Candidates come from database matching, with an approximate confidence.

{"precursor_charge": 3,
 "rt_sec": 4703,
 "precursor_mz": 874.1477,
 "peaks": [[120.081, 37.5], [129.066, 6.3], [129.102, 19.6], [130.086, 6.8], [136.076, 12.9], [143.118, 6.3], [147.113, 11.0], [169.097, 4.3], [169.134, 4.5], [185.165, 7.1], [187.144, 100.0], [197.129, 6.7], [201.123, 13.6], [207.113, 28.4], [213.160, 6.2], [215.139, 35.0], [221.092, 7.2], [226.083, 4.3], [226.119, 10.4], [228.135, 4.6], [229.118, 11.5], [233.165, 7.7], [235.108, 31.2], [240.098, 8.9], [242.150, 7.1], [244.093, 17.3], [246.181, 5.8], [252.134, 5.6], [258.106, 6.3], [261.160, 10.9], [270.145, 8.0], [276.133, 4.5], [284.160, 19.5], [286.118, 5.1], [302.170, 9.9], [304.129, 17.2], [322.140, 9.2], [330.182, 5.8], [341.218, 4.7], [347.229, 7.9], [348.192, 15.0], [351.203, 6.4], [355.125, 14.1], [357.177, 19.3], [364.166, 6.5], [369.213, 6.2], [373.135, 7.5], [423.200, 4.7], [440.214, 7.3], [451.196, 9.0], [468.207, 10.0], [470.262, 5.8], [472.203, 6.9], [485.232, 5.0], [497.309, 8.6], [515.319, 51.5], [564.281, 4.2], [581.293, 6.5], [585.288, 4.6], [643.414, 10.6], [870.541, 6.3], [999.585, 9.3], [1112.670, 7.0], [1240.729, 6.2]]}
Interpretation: TLSFSFLVEQDIQIENLKPATVK (secure, 99%)
PTMs: none; Explained intensity: 84%; Bond coverage: 11 of 22; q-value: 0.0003; Measured neutral mass: 2619.421 Da
Annotation: 120.081 = immonium F; 129.102 = y_1-H2O; 130.086 = y_1-NH3; 147.113 = y_1; 169.097 = int PA; 185.165 = int LV-CO; 187.144 = a_2; 197.129 = b_2-H2O; 201.123 = y_4-NH3(2+); 207.113 = int SF-CO; 213.160 = int LV; 215.139 = b_2; 228.135 = int NL; 229.118 = int VE; 233.165 = int FL-CO; 235.108 = int SF; 240.098 = int EQ-H2O; 242.150 = int IQ; 244.093 = int QD; 246.181 = y_2; 252.134 = int PAT-H2O; 258.106 = int EQ; 261.160 = int FL; 270.145 = int PAT; 284.160 = b_3-H2O; 302.170 = b_3; 304.129 = int SFS-H2O; 322.140 = int SFS; 330.182 = int LSF-H2O; 347.229 = y_3; 348.192 = int LSF; 355.125 = int EQD-H2O; 357.177 = int VEQ; 369.213 = int PATV; 373.135 = int EQD; 470.262 = int LVEQ; 472.203 = int VEQD; 485.232 = int QDIQ; 497.309 = y_5-H2O; 515.319 = y_5; 643.414 = y_6; 870.541 = y_8; 999.585 = y_9; 1112.670 = y_10; 1240.729 = y_11

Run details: Peptides were generated by digestion with trypsin. Precursors were fragmented using HCD; instrument: Q Exactive.